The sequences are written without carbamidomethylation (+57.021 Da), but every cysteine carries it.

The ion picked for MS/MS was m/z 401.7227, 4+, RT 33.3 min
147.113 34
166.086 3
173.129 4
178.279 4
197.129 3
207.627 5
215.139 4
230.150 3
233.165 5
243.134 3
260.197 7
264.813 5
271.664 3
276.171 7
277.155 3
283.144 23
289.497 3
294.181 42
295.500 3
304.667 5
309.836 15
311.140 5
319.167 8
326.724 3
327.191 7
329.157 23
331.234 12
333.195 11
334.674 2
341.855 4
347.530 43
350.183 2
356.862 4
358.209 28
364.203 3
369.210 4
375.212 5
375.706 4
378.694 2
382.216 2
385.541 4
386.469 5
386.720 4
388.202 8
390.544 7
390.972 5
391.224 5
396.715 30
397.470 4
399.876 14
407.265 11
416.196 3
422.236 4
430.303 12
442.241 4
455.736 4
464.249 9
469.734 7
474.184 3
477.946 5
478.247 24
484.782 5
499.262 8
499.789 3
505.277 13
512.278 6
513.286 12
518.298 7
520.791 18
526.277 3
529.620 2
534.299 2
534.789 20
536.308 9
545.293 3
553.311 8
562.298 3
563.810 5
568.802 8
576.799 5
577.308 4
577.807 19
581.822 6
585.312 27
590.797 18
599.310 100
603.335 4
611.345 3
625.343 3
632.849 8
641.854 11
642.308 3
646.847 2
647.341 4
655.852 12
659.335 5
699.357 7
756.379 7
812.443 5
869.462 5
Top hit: (+43.01)-ERIGHRYIEIFK [fair, 80%]; or other [speculative, 20%]
Precursor neutral mass: 1602.862 Da
Ion assignments:
b9++: 599.31
y2: 294.18
y1: 147.11
b6++: 396.72
b7++: 478.25
b2: 329.16
b8++: 534.79
b9-NH3++: 590.80
b9+++: 399.88
b10++: 655.85
y3: 407.27
y4: 536.31
b4: 499.26
y8++: 553.31
b6-NH3++: 388.20
b7+++: 319.17
b7-NH3++: 469.73
y4-H2O: 518.30
y2-H2O: 276.17
y9++: 581.82
y7++: 484.78
y11+++: 477.95
b6+++: 264.81
y8+++: 369.21
precursor-NH3++++: 397.47
b10-NH3++: 647.34
int IE-CO: 215.14
b3: 442.24
b8+++: 356.86
b8-NH3++: 526.28
int RYIE: 562.30
int IE: 243.13
y2-NH3: 277.16
b10-H2O++: 646.85

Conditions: Organisms in this study: Homo sapiens and Mus musculus. Experimental condition: genotype: JMJD5 wild type. Proteins were subjected to digestion with trypsin. Fragment spectra were generated by HCD and measured on Orbitrap Fusion Lumos.